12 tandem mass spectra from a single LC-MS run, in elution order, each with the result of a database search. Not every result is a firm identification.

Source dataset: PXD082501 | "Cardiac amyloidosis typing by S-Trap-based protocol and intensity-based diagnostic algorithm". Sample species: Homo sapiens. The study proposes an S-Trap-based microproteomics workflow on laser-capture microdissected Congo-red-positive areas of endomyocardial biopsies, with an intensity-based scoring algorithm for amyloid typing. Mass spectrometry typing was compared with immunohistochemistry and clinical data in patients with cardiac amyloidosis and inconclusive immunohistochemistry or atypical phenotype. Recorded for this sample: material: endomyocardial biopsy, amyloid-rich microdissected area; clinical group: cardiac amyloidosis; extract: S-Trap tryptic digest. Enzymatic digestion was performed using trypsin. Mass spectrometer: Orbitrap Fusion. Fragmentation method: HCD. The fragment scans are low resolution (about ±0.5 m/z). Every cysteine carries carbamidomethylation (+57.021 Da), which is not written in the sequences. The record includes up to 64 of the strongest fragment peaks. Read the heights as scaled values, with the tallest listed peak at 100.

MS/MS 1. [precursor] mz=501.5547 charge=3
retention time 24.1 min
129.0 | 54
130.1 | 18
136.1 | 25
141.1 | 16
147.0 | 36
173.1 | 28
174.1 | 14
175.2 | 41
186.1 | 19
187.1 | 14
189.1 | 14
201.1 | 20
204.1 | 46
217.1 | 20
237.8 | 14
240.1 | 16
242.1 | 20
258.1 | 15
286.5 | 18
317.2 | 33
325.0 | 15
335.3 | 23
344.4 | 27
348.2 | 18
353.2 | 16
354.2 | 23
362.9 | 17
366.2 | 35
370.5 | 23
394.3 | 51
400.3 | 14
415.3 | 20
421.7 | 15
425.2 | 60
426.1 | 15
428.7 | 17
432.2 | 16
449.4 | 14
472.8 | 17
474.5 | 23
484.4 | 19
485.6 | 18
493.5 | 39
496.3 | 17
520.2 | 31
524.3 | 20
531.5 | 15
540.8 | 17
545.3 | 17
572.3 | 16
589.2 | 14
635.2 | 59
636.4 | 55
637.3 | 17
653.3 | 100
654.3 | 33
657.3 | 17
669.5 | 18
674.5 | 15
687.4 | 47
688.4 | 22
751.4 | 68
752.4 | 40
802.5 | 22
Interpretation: EVHGN(deam)DVDGM(ox)DLGK
Confidence: 95%
Assignments:
ion	m/z
y1	147.0
y2	204.1
y3	317.2
y4	432.2
y7	751.4
y10(2+)	540.8
y13(2+)	687.4
b3	366.2
b6	653.3
y1-18	129.0
b6-18	635.2
a2	201.1
b6 M+1	654.3
y7 M+1	752.4

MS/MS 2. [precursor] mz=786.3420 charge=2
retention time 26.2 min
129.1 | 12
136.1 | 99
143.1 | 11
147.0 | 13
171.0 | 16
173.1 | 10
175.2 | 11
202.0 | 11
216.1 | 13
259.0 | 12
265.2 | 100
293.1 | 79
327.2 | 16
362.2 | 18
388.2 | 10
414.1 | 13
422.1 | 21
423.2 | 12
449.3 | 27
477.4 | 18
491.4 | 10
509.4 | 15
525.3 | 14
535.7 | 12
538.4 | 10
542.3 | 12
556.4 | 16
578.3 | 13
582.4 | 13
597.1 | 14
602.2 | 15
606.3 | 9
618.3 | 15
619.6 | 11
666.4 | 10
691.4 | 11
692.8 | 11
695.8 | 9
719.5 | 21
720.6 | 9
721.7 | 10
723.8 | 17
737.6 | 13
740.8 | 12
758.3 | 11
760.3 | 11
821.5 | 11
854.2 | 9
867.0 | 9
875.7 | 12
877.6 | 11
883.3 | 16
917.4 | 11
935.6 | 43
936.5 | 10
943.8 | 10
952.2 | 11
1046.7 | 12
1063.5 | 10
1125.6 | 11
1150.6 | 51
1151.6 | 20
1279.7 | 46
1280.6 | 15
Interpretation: YEESQS(fo)ELESSQK
Confidence: 65%
Also possible: YEESQSELES(fo)SQK (20%); something unlisted (15%)
Assignments for the leading candidate:
ion	m/z
y1	147.0
y3	362.2
y4	449.3
y5	578.3
y6	691.4
y8	935.6
y9	1063.5
y10	1150.6
y11	1279.7
b2	293.1
b3	422.1
b4	509.4
y1-18	129.1
y8-18	917.4
a2	265.2
y8 M+1	936.5
y10 M+1	1151.6
y11 M+1	1280.6

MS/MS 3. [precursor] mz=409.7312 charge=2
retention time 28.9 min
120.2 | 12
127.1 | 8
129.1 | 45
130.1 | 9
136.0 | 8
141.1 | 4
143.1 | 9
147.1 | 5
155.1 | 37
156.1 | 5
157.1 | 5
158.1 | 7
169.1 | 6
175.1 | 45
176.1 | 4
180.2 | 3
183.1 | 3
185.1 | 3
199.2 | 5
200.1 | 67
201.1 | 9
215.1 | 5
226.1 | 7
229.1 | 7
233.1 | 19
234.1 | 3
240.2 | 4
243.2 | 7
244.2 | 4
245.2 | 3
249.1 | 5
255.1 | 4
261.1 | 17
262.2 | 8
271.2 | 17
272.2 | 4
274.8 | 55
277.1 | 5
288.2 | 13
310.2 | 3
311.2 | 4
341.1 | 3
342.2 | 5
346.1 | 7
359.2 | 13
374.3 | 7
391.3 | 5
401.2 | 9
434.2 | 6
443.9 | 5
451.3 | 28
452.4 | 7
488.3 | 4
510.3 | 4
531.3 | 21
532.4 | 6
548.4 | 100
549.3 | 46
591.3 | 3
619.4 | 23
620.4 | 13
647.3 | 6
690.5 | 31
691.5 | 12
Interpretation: GAAAPYLR
Confidence: 99%
Assignments:
ion	m/z
y1	175.1
y2	288.2
y3	451.3
y4	548.4
y4(2+)	274.8
y5	619.4
y6	690.5
b2	129.1
b3	200.1
y1-18	157.1
y1-17	158.1
a4	243.2
b4 or y2-17	271.2
b6 or y4-17	531.3
Y immonium	136.0
y3 M+1	452.4
y4 M+1	549.3
y6 M+1	691.5

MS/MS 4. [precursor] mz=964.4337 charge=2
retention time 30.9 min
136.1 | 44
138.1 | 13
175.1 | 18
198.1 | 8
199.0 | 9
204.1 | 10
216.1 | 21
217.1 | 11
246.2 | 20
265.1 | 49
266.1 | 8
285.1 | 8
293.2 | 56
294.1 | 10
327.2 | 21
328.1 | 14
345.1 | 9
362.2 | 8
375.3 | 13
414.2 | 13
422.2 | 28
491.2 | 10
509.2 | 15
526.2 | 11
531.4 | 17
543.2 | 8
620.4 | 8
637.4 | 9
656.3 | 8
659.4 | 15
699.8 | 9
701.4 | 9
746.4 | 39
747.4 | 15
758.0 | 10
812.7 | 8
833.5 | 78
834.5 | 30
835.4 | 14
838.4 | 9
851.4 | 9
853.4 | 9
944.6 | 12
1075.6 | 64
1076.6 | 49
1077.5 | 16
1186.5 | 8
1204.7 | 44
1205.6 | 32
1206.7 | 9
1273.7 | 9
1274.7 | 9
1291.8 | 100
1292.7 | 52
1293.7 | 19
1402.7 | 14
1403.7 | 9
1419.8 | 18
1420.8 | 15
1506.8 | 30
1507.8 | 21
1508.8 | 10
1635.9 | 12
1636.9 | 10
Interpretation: YEESQSELESSQK(fo)EAR
Confidence: 90%
Assignments:
ion	m/z
y1	175.1
y2	246.2
y3	375.3
y4	531.4
y5	659.4
y6	746.4
y7	833.5
y9	1075.6
y10	1204.7
y11	1291.8
y12	1419.8
y13	1506.8
y14	1635.9
b2	293.2
b3	422.2
b4	509.2
b5	637.4
b7	853.4
y8-18	944.6
y10-18	1186.5
y11-18	1273.7
y12-17	1402.7
y12-18(2+)	701.4
b4-18	491.2
b5-17	620.4
a2	265.1
y6 M+1	747.4
y7 M+1	834.5
y9 M+1	1076.6
y10 M+1	1205.6
y11 M+1	1292.7
y12-17 M+1	1403.7
y12 M+1	1420.8
y13 M+1	1507.8
y14 M+1	1636.9

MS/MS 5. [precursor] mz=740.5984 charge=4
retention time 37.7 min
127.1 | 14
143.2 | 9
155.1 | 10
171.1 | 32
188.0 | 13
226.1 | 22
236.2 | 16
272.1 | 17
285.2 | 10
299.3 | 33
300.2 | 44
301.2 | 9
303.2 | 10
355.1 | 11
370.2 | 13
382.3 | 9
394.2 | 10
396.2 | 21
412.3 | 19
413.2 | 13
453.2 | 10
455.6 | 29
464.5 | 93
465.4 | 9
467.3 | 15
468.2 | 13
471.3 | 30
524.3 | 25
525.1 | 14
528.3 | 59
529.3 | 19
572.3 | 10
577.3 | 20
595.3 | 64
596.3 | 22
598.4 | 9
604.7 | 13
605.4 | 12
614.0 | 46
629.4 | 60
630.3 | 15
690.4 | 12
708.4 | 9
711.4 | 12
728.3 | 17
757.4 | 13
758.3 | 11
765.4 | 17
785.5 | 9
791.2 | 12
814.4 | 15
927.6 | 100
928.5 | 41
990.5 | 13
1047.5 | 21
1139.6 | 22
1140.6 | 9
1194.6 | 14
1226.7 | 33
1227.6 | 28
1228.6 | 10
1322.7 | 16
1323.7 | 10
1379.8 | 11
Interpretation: GPP(ox)GAAGAP(ox)GPQGFQGPAGEP(ox)GEP(ox)GQTGPAGAR
Confidence: 70%
Also possible: something unlisted (30%)
Assignments:
ion	m/z
y3	303.2
y5	471.3
y5(2+)	236.2
y6	528.3
y7	629.4
y8	757.4
y9	814.4
y10	927.6
y10(2+)	464.5
y13	1226.7
y13(2+)	614.0
y17(2+)	791.2
b2	155.1
b5	396.2
b6	467.3
b7	524.3
b8	595.3
b9	708.4
b10	765.4
b12	990.5
b13	1047.5
b14	1194.6
b15	1322.7
b16	1379.8
y3-18	285.2
b8-18	577.3
a2	127.1
b16(2+) or b9-18	690.4
y6 M+1	529.3
b8 M+1	596.3
y7 M+1	630.3
y10 M+1	928.5
y13 M+1	1227.6
b15 M+1	1323.7

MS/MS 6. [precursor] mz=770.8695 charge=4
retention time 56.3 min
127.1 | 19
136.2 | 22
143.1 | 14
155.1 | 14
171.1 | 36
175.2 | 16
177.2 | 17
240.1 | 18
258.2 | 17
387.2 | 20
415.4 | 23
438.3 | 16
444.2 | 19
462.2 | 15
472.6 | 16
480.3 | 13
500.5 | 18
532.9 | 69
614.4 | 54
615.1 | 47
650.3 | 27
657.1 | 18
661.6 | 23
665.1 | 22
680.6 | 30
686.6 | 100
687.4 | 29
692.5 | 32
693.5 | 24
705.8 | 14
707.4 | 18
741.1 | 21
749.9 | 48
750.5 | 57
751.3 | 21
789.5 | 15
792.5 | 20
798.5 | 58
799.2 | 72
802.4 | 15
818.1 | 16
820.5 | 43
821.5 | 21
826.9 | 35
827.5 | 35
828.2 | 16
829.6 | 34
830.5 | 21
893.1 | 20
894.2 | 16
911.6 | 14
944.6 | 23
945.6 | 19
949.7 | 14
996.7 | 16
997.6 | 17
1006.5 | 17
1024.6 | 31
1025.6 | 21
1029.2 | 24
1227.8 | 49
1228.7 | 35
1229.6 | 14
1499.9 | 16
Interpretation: GFP(ox)GPP(ox)GPDGLP(ox)GSM(ox)GPP(ox)GTPSVDHGFLVTR
Confidence: 25%
Also possible: GFPGPP(ox)GP(ox)DGLP(ox)GSM(ox)GPP(ox)GTPSVDHGFLVTR (5%); something unlisted (70%)
Assignments for the leading candidate:
ion	m/z
y1	175.2
y6	692.5
y7	829.6
y7(2+)	415.4
y8	944.6
y11	1227.8
y12(2+)	665.1
y15(2+)	798.5
y15(3+)	532.9
y16(2+)	826.9
y20(2+)	1029.2
y20(3+)	686.6
b10	911.6
b11	1024.6
y2-18	258.2
y15-18(2+)	789.5
y16-18(2+)	818.1
b11-18	1006.5
b15-18(2+)	705.8
a2	177.2
y11(2+) or a7	614.4
y7 M+1	830.5
b11 M+1	1025.6
y11 M+1	1228.7

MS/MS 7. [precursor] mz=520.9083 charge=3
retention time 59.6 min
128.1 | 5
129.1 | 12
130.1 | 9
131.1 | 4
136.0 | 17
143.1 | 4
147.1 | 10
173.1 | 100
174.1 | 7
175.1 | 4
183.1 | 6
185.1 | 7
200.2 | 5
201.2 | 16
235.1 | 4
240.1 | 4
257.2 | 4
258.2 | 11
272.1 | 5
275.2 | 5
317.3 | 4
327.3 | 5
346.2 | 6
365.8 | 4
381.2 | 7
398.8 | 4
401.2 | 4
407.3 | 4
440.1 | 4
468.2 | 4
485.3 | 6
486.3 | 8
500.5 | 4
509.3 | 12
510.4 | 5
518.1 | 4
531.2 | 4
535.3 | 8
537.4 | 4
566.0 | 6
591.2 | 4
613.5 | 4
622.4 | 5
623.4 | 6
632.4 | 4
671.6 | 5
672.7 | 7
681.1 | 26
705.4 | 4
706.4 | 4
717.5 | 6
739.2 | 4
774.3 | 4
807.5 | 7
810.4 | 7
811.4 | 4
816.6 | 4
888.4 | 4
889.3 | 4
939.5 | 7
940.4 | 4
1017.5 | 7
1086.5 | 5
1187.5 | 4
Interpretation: SIDDLEDELYAQK with a sodium ion in place of a proton (+21.982 Da) (unlocalised)
Confidence: 90%
Assignments:
ion	m/z
y1	147.1
y2	275.2
y3	346.2
y4	509.3
y5	622.4
y7	888.4
y8	1017.5
y9(2+)	566.0
y10(2+)	623.4
y11(2+)	681.1
b2	201.2
b8	939.5
y1-18	129.1
y2-18	257.2
y2-17	258.2
b2-18	183.1
a2	173.1
Y immonium	136.0
y4 M+1	510.4
b8 M+1	940.4

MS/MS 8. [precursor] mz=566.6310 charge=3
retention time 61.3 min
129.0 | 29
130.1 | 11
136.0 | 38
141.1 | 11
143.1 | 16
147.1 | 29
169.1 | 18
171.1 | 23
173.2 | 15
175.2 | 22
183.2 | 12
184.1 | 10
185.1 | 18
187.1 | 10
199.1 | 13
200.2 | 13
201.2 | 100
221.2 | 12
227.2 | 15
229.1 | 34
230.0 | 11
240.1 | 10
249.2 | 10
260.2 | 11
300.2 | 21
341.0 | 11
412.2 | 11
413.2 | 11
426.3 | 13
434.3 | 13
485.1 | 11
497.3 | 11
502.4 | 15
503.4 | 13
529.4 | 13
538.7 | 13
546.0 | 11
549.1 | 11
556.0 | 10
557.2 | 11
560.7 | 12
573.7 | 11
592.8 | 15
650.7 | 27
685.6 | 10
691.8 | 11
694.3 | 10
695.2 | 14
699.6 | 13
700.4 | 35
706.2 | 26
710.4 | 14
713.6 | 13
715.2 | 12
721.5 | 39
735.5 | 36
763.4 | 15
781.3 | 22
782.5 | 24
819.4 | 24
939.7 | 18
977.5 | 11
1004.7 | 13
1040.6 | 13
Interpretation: DLAVDSASPVYQAVIK, carrying a sodium ion in place of a proton (+21.982 Da) at an undetermined site
Confidence: 90%
Assignments:
ion	m/z
y1	147.1
y2	260.2
y6	721.5
y9	1004.7
y14(2+)	735.5
b2	229.1
b3	300.2
b7	694.3
b8	781.3
b10	977.5
y1-18	129.0
a2	201.2
prec-18(3+)	560.7
Y immonium	136.0

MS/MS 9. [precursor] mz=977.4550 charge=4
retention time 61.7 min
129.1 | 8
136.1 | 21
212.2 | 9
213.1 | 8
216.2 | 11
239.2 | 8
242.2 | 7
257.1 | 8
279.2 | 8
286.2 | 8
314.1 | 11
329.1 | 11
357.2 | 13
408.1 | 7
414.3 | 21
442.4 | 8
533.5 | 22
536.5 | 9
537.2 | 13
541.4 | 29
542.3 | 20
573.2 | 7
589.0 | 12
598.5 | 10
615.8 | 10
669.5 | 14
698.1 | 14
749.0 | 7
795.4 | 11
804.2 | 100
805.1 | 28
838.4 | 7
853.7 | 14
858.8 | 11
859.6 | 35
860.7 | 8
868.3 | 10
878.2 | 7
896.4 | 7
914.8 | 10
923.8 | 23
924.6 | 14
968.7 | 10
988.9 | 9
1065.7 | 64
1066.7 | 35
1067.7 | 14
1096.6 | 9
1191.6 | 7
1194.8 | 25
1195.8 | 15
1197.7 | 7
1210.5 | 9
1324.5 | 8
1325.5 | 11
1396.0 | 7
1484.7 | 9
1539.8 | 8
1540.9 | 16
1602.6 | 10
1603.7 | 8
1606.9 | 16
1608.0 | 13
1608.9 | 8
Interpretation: YDEEGGGEEDQDYDLSQLQQPDTVEPDAIKPVGIR with an M+1 precursor
Confidence: 30%
Also possible: YDEEGGGEEDQDYDLSQLQQ(deam)PDTVEPDAIKPVGIR (25%); YDEEGGGEEDQDYDLSQLQ(deam)QPDTVEPDAIKPVGIR (15%); YDEEGGGEEDQDYDLSQ(deam)LQQPDTVEPDAIKPVGIR (10%); something unlisted (20%)
Assignments for the leading candidate:
ion	m/z
y5	541.4
y6	669.5
y8	853.7
y9	968.7
y10	1065.7
y10(2+)	533.5
y11	1194.8
y13(2+)	698.1
y15	1606.9
y15(2+)	804.2
y16(2+)	868.3
y18(2+)	988.9
y20(2+)	1096.6
y22(2+)	1210.5
b2	279.2
b3	408.1
b4	537.2
b12	1324.5
b14	1602.6
b11-18	1191.6
Y immonium	136.1
y10 M+1	1066.7
y11 M+1	1195.8
b14 M+1	1603.7
y15 M+1	1608.0

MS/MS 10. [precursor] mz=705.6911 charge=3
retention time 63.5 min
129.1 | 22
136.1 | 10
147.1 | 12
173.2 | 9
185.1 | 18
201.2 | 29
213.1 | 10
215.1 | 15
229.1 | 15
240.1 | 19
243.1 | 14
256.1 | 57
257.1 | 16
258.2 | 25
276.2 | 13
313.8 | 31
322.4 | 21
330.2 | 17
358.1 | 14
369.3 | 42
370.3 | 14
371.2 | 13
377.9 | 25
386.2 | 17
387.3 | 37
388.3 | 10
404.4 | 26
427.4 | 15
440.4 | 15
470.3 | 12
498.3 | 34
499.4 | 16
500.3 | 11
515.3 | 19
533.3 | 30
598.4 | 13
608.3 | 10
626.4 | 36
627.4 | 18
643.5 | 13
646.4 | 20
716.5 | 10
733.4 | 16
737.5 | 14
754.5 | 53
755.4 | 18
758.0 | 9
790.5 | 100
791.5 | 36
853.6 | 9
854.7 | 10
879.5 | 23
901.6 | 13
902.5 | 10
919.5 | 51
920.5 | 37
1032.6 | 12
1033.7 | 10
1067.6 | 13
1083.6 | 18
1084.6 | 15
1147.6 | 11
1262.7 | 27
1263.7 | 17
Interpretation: (fo)-VKLEQQVDDLEGSLEQEK
Confidence: 85%
Also possible: VK(fo)LEQQVDDLEGSLEQEK (5%)
Assignments for the leading candidate:
ion	m/z
y1	147.1
y2	276.2
y3	404.4
y4	533.3
y5	646.4
y6	733.4
y7	790.5
y8	919.5
y9	1032.6
y10	1147.6
y11	1262.7
b2	256.1
b3	369.3
b3(2+)	185.1
b4	498.3
b5	626.4
b5(2+)	313.8
b6	754.5
b6(2+)	377.9
b7	853.6
b7(2+)	427.4
b9	1083.6
y2-18	258.2
y4-18	515.3
a5	598.4
b3 M+1	370.3
b5 M+1	627.4
b6 M+1	755.4
y7 M+1	791.5
b9 M+1	1084.6
y11 M+1	1263.7

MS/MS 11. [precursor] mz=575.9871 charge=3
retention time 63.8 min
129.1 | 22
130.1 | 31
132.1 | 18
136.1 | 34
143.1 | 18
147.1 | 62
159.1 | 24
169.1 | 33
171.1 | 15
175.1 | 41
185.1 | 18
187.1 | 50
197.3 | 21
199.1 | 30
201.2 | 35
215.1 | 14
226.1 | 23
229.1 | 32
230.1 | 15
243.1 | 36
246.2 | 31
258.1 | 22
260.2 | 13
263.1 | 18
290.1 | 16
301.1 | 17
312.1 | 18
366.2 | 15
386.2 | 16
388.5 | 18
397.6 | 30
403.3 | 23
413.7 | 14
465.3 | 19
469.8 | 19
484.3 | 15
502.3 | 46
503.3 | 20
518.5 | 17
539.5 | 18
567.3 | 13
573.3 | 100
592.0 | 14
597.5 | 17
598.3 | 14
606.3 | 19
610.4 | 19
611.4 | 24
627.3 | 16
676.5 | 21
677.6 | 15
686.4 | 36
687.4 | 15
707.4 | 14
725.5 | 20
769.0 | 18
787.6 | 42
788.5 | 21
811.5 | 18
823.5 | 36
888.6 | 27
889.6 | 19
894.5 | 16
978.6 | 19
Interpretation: IDPVN(deam)GQITTIAVLDR
Confidence: 85%
Also possible: IDPVNGQ(deam)ITTIAVLDR (5%)
Assignments for the leading candidate:
ion	m/z
y1	175.1
y2	290.1
y3	403.3
y4	502.3
y5	573.3
y6	686.4
y7	787.6
y8	888.6
b2	229.1
b7	725.5
y3-17	386.2
y4-18	484.3
a2	201.2
y4 M+1	503.3
y6 M+1	687.4
y7 M+1	788.5
y8 M+1	889.6

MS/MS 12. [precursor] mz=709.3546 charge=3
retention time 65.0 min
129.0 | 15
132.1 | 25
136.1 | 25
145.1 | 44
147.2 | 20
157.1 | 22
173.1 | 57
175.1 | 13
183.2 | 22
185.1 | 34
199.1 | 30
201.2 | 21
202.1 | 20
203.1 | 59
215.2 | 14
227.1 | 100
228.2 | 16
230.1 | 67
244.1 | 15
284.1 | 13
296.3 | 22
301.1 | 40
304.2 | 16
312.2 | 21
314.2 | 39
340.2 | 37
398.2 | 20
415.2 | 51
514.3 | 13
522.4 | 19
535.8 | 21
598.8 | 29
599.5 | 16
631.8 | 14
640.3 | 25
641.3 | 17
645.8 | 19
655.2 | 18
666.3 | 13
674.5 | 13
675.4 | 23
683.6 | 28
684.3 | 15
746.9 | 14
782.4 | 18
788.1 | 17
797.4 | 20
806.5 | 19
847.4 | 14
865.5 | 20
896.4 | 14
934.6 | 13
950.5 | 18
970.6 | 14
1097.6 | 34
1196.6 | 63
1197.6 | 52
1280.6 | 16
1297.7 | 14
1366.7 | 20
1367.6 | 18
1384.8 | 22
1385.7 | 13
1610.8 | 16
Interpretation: NDANPETHAFVTSPEIVTAL
Confidence: 99%
Assignments:
ion	m/z
y1	132.1
y2	203.1
y3	304.2
y13	1384.8
b2	230.1
b3	301.1
b4	415.2
b9	950.5
b10	1097.6
b11	1196.6
b11(2+)	598.8
b12	1297.7
b15	1610.8
y2-18	185.1
b3-17	284.1
b4-17	398.2
b12-18(2+)	640.3
b11 M+1	1197.6
y13 M+1	1385.7